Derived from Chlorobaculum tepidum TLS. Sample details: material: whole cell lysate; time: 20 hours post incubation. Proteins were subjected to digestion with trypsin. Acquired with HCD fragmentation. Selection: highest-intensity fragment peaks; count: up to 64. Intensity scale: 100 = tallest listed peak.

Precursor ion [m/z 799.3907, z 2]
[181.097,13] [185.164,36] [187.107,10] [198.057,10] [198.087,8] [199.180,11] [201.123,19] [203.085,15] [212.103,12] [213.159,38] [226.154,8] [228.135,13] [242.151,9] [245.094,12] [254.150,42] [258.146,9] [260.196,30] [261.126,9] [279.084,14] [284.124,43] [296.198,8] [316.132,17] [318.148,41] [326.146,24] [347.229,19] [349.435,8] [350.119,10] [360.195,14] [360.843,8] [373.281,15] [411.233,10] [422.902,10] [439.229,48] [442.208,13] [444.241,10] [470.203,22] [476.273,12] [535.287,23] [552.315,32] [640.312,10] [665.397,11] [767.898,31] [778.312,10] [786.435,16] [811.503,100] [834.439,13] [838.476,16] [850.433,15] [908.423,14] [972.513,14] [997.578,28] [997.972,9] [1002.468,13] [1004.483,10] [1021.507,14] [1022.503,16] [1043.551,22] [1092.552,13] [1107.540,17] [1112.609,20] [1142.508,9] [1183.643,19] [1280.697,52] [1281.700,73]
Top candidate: VLM[Oxidation]MAWM[Oxidation]NLESLK
ID confidence: 75%
Runners-up: VLMM[Oxidation]AWM[Oxidation]NLESLK (confidence 10%)
Taxon: Chlorobaculum tepidum | Measured neutral mass: 1596.767 Da
Identified fragments (best match): b2 = 213.159, a2 = 185.164, y2 = 260.196, y9-CH4SO = 1043.551, y3 = 347.229, y9 = 1107.540, y7-CH4SO = 786.435, y7 = 850.433, y8-CH4SO = 972.513, b3 = 360.195, y4 = 476.273, b3-CH4SO = 296.198
Probable second peptide in the scan: VAM[Oxidation]PADWPNNLLIK/2 at m/z 799.42, with b3 = 318.148, y3 = 373.281, y7 = 811.503, y8 = 997.578, y9 = 1112.609, y10 = 1183.643, y11 = 1280.697